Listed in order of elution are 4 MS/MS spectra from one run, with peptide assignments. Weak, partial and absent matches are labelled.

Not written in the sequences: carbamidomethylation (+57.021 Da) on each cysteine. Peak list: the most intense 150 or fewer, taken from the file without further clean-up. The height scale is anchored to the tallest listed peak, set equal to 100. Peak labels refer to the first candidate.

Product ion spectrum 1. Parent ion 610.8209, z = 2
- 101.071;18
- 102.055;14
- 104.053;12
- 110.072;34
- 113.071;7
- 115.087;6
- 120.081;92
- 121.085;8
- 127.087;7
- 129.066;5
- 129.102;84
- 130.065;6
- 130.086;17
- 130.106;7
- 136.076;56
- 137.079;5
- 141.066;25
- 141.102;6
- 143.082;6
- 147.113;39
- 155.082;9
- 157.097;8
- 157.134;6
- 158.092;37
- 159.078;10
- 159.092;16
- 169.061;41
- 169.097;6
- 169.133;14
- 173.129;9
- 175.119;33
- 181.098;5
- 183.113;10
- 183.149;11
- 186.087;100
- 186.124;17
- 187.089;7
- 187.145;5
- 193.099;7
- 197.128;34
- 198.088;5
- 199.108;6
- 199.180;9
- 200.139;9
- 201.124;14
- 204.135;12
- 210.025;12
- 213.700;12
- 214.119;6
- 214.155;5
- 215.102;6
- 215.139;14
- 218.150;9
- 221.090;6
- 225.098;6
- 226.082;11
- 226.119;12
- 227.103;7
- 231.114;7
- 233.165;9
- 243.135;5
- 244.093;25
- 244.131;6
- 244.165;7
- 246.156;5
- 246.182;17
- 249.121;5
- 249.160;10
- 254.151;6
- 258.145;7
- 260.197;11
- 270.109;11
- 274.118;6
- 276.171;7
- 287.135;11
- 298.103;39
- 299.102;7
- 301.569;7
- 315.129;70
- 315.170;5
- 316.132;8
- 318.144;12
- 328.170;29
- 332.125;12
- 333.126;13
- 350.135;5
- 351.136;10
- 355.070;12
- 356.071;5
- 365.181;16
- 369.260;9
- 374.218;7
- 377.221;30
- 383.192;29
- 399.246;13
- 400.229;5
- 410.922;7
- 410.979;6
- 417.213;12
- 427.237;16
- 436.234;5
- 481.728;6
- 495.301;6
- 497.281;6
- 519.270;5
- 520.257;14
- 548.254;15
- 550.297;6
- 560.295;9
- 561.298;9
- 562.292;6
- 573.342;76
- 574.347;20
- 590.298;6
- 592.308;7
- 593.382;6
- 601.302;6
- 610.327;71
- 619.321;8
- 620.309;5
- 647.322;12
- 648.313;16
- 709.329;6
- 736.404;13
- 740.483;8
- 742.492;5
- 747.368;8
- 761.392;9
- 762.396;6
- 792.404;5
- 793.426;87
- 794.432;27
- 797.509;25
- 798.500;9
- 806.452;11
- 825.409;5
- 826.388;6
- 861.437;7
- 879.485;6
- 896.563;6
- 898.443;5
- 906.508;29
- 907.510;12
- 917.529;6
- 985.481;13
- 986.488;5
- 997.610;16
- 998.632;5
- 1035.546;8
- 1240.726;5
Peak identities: 147.113 (y1); 246.182 (y2); 377.221 (y3); 573.342 (y5); 736.404 (y6); 793.426 (y7); 906.508 (y8); 1035.546 (y9); 186.087 (b2); 315.129 (b3); 129.102 (y1-H2O); 130.086 (y1-NH3); 169.061 (b2-NH3); 298.103 (b3-NH3); 158.092 (a2); 287.135 (a3); 318.144 (GYP internal); 328.170 (PVM internal); 417.213 (GYPV internal); 427.237 (PVMV internal); 102.055 (E immonium); 104.053 (M immonium); 136.076 (Y immonium); 130.106 (y1-H2O M+1); 137.079 (Y immonium M+1); 187.089 (b2 M+1); 316.132 (b3 M+1); 574.347 (y5 M+1); 794.432 (y7 M+1); 907.510 (y8 M+1)
Likeliest peptide: ANEIGYPVMVK
Estimated probability: 0.99
Molecular formula: C55H89N13O16S
Intensity explained: 42%
Protein: Propionyl-CoA carboxylase alpha chain, mitochondrial (DPMN_138067, A0A9D4JEA1)
Residues: 180-190

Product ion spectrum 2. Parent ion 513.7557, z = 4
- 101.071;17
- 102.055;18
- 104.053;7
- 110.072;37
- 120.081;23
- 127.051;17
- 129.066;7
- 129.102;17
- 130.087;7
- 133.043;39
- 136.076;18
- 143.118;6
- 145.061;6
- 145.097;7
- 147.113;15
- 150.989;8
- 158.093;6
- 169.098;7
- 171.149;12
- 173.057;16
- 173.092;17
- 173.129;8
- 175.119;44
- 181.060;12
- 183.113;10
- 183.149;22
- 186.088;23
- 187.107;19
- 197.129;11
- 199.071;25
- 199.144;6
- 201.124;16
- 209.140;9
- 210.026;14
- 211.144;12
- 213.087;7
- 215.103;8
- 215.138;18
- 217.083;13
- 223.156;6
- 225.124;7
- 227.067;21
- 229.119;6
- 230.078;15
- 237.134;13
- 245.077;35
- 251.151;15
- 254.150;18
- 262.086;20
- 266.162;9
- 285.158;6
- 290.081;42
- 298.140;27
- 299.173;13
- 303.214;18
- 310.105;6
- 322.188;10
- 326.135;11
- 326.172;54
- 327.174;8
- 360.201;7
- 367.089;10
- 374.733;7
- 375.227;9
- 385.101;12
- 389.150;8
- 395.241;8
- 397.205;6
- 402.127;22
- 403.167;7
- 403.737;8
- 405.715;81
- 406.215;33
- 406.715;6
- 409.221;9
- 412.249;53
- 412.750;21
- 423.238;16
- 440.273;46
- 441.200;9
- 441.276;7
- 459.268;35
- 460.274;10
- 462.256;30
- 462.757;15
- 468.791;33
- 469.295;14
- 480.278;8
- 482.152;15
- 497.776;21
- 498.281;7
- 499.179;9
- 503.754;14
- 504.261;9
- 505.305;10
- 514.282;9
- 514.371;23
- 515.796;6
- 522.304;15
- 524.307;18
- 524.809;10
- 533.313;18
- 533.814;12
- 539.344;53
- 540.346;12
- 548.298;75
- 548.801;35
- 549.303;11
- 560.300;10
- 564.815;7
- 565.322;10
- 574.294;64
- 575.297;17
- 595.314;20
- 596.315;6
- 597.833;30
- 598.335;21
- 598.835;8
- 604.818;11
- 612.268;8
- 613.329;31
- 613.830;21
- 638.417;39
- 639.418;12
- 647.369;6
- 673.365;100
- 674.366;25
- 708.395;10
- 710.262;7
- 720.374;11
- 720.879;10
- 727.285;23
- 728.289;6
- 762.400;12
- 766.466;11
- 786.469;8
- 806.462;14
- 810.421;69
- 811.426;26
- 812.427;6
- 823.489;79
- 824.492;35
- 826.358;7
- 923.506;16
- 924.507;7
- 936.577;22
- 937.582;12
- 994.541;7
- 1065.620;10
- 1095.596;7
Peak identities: 175.119 (y1); 303.214 (y2); 440.273 (y3); 539.344 (y4); 638.417 (y5); 766.466 (y6); 823.489 (y7); 412.249 (y7²⁺); 936.577 (y8); 468.791 (y8²⁺); 1065.620 (y9); 533.313 (y9²⁺); 613.329 (y10²⁺); 409.221 (y10³⁺); 720.374 (y12²⁺); 173.057 (b2); 402.127 (b4); 499.179 (b5); 612.268 (b6); 727.285 (b7); 826.358 (b8); 158.093 (y1-NH3); 375.227 (y6-NH3²⁺); 806.462 (y7-NH3); 403.737 (y7-NH3²⁺); 524.307 (y9-H2O²⁺); 604.818 (y10-NH3²⁺); 385.101 (b4-NH3); 482.152 (b5-NH3); 710.262 (b7-NH3); 145.061 (a2); 285.158 (GQV internal); 299.173 (IGQ internal); 326.172 (DPL internal); 389.150 (VCE internal); 403.167 (CEI internal); 441.200 (DPLD internal); 101.071 (Q immonium); 102.055 (E immonium); 110.072 (H immonium); 133.043 (C(cam) immonium); 327.174 (DPL internal M+1); 412.750 (y7²⁺ M+1); 441.276 (y3 M+1); 469.295 (y8²⁺ M+1); 524.809 (y9-H2O²⁺ M+1); 533.814 (y9²⁺ M+1); 540.346 (y4 M+1); 613.830 (y10²⁺ M+1); 639.418 (y5 M+1); 720.879 (y12²⁺ M+1); 728.289 (b7 M+1); 824.492 (y7 M+1); 937.582 (y8 M+1)
Likeliest peptide: GDNDPLDVCEIGQVVHKR via the M+1 peak
Estimated probability: 0.99
Molecular formula: C85H139N27O30S
Intensity explained: 39%
Protein: Inorganic pyrophosphatase (DPMN_024284, A0A9D4LPG1)
Residues: 116-133

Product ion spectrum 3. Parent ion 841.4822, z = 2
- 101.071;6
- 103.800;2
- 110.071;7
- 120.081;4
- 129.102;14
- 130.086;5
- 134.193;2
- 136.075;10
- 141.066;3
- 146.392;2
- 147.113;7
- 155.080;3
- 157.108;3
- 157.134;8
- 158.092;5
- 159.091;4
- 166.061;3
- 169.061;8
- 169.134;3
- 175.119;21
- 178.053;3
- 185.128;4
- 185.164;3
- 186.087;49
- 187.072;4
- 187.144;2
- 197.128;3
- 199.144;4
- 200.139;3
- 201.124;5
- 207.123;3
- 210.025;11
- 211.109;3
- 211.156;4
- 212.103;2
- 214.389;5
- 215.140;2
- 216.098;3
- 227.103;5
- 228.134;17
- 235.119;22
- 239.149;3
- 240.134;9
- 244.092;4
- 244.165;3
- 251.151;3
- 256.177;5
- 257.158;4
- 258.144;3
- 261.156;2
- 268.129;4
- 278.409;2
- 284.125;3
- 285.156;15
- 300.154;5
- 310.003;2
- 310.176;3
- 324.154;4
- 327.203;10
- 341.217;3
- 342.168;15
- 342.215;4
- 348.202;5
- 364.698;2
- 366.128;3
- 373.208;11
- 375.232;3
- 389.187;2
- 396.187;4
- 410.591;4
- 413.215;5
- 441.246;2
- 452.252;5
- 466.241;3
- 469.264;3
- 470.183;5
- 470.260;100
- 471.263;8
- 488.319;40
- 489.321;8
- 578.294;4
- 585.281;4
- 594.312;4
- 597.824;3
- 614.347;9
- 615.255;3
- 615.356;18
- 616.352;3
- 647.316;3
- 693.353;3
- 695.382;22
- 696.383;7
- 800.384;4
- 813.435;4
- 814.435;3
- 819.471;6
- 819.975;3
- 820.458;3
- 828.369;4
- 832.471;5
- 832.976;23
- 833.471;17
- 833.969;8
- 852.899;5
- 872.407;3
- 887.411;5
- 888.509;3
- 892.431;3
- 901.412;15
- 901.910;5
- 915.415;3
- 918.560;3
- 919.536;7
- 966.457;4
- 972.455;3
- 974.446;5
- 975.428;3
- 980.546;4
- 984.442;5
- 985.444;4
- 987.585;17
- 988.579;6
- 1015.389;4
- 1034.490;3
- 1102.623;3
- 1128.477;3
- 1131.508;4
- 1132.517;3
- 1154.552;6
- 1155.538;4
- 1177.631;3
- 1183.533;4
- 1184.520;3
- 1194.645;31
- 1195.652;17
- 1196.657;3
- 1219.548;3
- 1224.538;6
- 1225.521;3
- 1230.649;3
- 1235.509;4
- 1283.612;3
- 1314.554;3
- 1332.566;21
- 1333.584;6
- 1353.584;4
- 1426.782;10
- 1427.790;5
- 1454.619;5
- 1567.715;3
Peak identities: 175.119 (y1); 375.232 (y3); 488.319 (y4); 888.509 (y8); 987.585 (y9); 1102.623 (y10); 1230.649 (y11); 1426.782 (y13); 256.177 (b2); 695.382 (b6); 441.246 (b8²⁺); 980.546 (b9); 1194.645 (b11); 597.824 (b11²⁺); 157.108 (y1-H2O); 158.092 (y1-NH3); 257.158 (y2-NH3); 239.149 (b2-NH3); 1177.631 (b11-NH3); 832.471 (p-H2O²⁺); 832.976 (p-NH3²⁺); 101.071 (Q immonium); 489.321 (y4 M+1); 696.383 (b6 M+1); 833.471 (p-NH3²⁺ M+1); 833.969 (p-NH3²⁺ M+2); 988.579 (y9 M+1); 1195.652 (b11 M+1); 1196.657 (b11 M+2); 1427.790 (y13 M+1)
Likeliest peptide: RVPVQDVSVVDLTVR
Estimated probability: 0.65

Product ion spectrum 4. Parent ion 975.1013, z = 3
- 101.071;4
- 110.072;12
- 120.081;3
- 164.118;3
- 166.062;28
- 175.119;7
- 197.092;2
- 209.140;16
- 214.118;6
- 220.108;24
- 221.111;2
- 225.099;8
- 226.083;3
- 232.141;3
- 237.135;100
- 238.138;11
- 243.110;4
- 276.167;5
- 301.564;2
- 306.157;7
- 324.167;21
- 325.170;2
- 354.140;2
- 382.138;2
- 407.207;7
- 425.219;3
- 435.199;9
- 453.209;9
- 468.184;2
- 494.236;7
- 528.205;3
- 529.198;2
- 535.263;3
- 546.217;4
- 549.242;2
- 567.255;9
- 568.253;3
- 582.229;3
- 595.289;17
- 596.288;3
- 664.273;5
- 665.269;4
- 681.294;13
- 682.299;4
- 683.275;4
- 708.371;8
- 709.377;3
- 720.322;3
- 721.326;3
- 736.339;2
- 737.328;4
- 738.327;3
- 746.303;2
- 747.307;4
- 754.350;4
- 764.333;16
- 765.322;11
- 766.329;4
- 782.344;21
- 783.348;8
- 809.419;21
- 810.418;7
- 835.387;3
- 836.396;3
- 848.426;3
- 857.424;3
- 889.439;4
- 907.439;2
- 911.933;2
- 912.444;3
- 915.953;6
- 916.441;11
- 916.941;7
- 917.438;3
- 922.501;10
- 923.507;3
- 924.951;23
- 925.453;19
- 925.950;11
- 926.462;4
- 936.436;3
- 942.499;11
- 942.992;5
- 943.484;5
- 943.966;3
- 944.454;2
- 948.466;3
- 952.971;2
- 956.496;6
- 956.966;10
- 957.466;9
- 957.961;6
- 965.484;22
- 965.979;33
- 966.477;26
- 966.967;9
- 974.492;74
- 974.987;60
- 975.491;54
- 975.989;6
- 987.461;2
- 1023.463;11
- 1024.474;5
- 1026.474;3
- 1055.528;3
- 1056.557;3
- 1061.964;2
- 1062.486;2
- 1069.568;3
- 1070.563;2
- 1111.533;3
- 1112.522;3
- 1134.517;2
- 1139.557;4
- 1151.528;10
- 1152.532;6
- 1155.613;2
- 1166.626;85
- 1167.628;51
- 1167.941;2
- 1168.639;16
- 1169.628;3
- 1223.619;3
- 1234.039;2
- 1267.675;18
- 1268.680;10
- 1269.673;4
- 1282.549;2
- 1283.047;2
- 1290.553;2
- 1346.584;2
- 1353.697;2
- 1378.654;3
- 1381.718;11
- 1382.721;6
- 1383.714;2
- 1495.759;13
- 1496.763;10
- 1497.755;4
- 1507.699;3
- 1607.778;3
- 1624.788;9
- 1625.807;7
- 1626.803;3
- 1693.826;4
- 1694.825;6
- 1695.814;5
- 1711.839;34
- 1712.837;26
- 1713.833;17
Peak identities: 175.119 (y1); 306.157 (y2); 407.207 (y3); 535.263 (y4); 835.387 (y6); 936.436 (y7); 1023.463 (y8); 1151.528 (y9); 1378.654 (y11); 1507.699 (y12); 754.350 (y12²⁺); 1061.964 (y17²⁺); 1290.553 (y21²⁺); 214.118 (b2); 567.255 (y9-H2O²⁺); 197.092 (b2-NH3); 324.167 (b3-H2O); 101.071 (Q immonium); 110.072 (H immonium); 120.081 (F immonium); 325.170 (b3-H2O M+1); 836.396 (y6 M+1); 1024.474 (y8 M+1); 1152.532 (y9 M+1)
Likeliest peptide: VNQNDEVDTDHFENIQSTNWQTMR via the M+2 peak
Estimated probability: 0.98
Molecular formula: C121H181N37O46S
Intensity explained: 10%
Protein: Glutamate--cysteine ligase (DPMN_087164, A0A9D4KRR3)
Residues: 276-299

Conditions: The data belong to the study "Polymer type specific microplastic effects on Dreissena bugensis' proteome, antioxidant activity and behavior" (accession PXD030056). The sample is from Dreissena rostriformis bugensis. Sample details: material: digestive gland. Proteins were cut into peptides with trypsin. MS used: Q Exactive HF-X.